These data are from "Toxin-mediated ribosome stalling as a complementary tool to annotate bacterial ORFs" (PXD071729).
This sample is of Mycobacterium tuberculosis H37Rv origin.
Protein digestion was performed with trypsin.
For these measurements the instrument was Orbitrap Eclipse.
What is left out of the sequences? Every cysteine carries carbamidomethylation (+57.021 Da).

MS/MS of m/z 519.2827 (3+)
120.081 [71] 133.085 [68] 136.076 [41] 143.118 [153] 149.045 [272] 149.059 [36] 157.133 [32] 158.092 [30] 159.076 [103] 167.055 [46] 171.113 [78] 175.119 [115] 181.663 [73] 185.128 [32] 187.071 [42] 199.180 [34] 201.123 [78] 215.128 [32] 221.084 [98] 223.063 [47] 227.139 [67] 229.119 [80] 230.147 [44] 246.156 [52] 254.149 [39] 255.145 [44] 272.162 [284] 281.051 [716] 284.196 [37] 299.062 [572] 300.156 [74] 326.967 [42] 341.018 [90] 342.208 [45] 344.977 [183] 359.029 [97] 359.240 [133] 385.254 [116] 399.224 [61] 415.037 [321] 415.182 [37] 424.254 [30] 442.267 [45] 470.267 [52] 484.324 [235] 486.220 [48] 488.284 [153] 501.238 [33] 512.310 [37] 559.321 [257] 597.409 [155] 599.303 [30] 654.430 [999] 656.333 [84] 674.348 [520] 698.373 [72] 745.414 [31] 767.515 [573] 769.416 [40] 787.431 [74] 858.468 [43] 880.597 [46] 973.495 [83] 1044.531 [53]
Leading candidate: AVIDLADALDAELAR
Confidence: 0.99
Runners-up: nothing close
PTMs: none
Elemental formula: C67H114N18O24
Monoisotopic mass: 1554.8253 Da
Organism: Mycobacterium tuberculosis
Residues whose order the peaks leave open: A1-V2
Annotated peaks: a2 143.118, y1-17 158.092, b2 171.113, y1 175.119, y2 246.156, b3 284.196, int. DLA 300.156, y3 359.240, b4 399.224, int. DLAD 415.182, y4-18 470.267, y4 488.284, b5 512.310, y5 559.321, y6-18 656.333, y6 674.348, b7 698.373, b8 769.416, y7 787.431, y8 858.468, y9 973.495, y10 1044.531
Looks chimeric with: TGLLGLVLPR (2+, m/z 519.84): b2 159.076, b3 272.162, y3 385.254, b5 442.267, y4 484.324, y5 597.409, y6 654.430, y7 767.515, y8 880.597